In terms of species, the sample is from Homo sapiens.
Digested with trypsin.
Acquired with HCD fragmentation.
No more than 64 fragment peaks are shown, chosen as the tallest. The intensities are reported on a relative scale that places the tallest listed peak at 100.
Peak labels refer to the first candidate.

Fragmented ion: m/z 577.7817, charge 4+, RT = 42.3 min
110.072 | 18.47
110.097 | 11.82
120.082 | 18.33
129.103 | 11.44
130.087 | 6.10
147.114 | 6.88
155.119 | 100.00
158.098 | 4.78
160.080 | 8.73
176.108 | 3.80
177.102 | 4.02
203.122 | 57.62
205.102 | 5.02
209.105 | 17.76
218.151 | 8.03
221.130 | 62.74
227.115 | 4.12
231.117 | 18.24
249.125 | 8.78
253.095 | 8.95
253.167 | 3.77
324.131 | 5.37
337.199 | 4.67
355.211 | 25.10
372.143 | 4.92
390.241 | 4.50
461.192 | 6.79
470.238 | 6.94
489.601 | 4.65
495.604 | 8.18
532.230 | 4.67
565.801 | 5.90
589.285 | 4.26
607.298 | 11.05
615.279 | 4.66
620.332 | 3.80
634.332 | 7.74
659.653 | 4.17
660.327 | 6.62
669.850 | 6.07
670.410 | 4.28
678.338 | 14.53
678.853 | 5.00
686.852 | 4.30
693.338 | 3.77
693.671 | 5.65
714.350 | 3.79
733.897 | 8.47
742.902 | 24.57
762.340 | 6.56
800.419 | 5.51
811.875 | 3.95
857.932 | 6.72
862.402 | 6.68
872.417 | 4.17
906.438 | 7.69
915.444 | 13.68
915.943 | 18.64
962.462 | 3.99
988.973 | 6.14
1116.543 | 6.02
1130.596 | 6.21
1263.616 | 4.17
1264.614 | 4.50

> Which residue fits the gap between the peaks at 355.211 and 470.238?
Spacing 115.027 -> asparagine (N) with deamidation, residue mass 115.027.

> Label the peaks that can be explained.
147.11 is y1 | 218.15 is y2 | 355.21 is y3 | 470.24 is y4 | 607.30 is y5 | 678.34 is y6 | 872.42 is y8 | 1116.54 is y10 | 742.90 is y13++ | 495.60 is y13+++ | 800.42 is y14++ | 857.93 is y15++ | 915.44 is y16++ | 988.97 is y17++ | 659.65 is y17+++ | 693.34 is y18+++ | 231.12 is b2 | 129.10 is y1-H2O | 130.09 is y1-NH3 | 337.20 is y3-H2O | 906.44 is y16-H2O++ | 203.12 is a2 | 209.11 is int HA | 221.13 is int TF-CO | 249.13 is int TF | 253.10 is int HN[+0.9840] | 324.13 is int AHN[+0.9840] | 461.19 is int HAHN[+0.9840] | 110.07 is imm(H) | 120.08 is imm(F) | 693.67 is y18+++ isotope | 915.94 is y16++ isotope

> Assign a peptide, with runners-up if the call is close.
VMTFDDDIRVPFGHAHN[+0.9840]HAK
Certainty: 0.99
Runners-up: none in contention

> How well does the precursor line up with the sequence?
Since the calculated m/z is 577.7786, the error works out to +5.3 ppm.

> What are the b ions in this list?
b2.